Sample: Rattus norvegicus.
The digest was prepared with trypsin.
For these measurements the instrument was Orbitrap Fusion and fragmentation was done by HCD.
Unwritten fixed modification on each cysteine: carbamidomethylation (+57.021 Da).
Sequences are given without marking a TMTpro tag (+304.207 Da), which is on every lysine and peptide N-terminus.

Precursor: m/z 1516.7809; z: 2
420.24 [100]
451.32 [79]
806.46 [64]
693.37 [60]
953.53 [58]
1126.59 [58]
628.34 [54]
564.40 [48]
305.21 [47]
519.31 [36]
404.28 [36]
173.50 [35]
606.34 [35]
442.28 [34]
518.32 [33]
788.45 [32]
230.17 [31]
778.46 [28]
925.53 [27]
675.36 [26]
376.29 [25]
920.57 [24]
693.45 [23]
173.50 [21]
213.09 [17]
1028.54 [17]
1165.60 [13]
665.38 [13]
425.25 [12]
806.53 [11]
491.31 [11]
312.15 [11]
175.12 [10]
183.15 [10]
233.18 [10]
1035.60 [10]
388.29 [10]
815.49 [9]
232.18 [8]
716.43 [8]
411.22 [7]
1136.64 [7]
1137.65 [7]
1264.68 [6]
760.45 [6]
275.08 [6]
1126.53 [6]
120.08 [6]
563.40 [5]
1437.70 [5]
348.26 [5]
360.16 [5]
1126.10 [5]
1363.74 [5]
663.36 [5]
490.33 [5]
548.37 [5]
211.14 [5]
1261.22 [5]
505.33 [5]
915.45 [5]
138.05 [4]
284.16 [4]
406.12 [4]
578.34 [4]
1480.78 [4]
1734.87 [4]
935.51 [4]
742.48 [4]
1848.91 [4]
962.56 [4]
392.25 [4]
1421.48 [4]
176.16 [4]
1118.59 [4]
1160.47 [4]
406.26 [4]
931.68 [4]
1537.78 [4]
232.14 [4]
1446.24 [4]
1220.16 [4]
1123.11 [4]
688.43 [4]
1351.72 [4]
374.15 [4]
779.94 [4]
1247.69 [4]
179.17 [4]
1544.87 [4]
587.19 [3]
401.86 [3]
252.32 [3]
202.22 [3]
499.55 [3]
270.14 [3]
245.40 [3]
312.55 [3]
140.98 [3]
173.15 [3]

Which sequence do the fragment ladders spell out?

The 2+ precursor at m/z 1516.7809 corresponds to a neutral mass of 3031.547 Da.

The y series is read from the C-terminus and starts from water plus a proton (19.018):
y1 451.32: +432.30 = K(+304.21)
y2 564.40: +113.08 = L/I
y3 693.45: +129.05 = E
y4 806.53: +113.08 = L/I
y5 920.57: +114.04 = N
y6 1035.60: +115.03 = D
y7 1136.64: +101.04 = T
Interval from the last y ion to the full peptide (MH+): 1895.91 = a gap that this step does not resolve

b ions read from the N-terminal end; the starting point is a proton (1.007):
b1 420.24: +419.23 = D with the terminal +304.21
b2 519.31: +99.07 = V
b3 606.34: +87.03 = S
b4 693.37: +87.03 = S
b5 806.46: +113.09 = L/I
b6 953.53: +147.07 = F
b8 1165.60: +212.07 = perhaps D + P (order unknown)
b9 1264.68: +99.08 = V
b10 1363.74: +99.06 = V

Across the two ladders, b 1363.74 to the complement of y 1136.64: 533.18 = a gap that this step does not resolve

Result: DVSSLF[212.07 Da]VV[533.18 Da]TDNLELK, incomplete where a mass is shown. Mass does not tell L from I, so L stands for either.

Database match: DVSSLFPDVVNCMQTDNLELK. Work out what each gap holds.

- PD: calculated 212.080, observed 212.07
- NC[Carbamidomethyl]MQ: calculated 533.173, observed 533.18
Its calculated mass is 3031.549 Da, and the precursor gives 3031.547.

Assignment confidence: firm
Ion assignments:
ion	m/z
imm(F)	120.08
int. PD	213.09
int. NC	275.08
intact tag	305.21
int. PDV	312.15
int. FPD	360.16
int. VNC	374.15
a1	392.25
int. NCM	406.12
int. PDVV	411.22
b1	420.24
y1	451.32
a2	491.31
b2	519.31
y2	564.40
a3	578.34
b3	606.34
a4	665.38
b4-H2O	675.36
b4	693.37
y3	693.45
a5	778.46
b5-H2O	788.45
b5	806.46
y4	806.53
y5	920.57
a6	925.53
b6-H2O	935.51
b6	953.53
y6	1035.60
y7	1136.64
y7 isotope	1137.65
b8	1165.60
b9	1264.68
b10	1363.74